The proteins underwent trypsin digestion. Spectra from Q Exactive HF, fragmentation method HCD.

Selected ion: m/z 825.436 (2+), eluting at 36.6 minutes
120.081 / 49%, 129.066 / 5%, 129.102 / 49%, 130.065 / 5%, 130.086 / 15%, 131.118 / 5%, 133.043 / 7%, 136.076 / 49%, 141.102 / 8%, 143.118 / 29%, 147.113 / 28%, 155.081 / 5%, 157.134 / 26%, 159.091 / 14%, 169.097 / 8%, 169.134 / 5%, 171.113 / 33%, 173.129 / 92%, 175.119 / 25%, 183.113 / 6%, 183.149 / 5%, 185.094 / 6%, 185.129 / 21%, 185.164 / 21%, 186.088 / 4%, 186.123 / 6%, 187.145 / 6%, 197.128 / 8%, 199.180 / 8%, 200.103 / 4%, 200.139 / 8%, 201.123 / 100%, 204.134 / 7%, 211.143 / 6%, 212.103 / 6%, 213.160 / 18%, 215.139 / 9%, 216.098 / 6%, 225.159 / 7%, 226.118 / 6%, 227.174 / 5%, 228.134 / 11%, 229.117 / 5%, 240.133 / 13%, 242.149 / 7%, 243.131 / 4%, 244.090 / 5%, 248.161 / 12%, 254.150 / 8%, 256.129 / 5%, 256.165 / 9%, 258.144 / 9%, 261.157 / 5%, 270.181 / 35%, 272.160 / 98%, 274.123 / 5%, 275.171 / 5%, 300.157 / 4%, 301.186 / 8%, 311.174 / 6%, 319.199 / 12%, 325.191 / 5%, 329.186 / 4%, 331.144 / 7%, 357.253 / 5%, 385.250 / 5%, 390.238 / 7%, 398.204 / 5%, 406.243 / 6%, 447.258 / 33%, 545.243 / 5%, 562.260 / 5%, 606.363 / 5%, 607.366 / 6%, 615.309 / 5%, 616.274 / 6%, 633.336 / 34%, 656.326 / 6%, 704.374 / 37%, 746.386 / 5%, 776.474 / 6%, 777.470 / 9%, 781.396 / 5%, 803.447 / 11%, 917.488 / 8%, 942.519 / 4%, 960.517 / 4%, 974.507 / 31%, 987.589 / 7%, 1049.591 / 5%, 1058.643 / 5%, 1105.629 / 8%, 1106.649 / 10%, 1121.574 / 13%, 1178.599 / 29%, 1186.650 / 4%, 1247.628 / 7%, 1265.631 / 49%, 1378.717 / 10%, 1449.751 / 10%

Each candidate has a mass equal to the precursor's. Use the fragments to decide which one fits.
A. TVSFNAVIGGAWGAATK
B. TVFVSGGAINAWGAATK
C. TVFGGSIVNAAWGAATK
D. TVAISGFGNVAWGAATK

D, i.e. TVAISGFGNVAWGAATK.

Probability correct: 0.99
Interpreted peaks: 147.11 y_1; 248.16 y_2; 319.20 y_3; 390.24 y_4; 447.26 y_5; 633.34 y_6; 704.37 y_7; 803.45 y_8; 917.49 y_9; 974.51 y_10; 1121.57 y_11; 1178.60 y_12; 1265.63 y_13; 1378.72 y_14; 1449.75 y_15; 201.12 b_2; 272.16 b_3; 385.25 b_4; 129.10 y_1-H2O; 130.09 y_1-NH3; 301.19 y_3-H2O; 1247.63 y_13-H2O; 183.11 b_2-H2O; 254.15 b_3-H2O; 173.13 a_2; 357.25 a_4; 129.07 internal-GA; 143.12 internal-VA-CO; 157.13 internal-AI-CO; 171.11 internal-VA; 185.13 internal-AI; 200.10 internal-GAA; 240.13 internal-ISG-H2O; 258.14 internal-ISG; 329.19 internal-AISG; 120.08 immonium F; 159.09 immonium W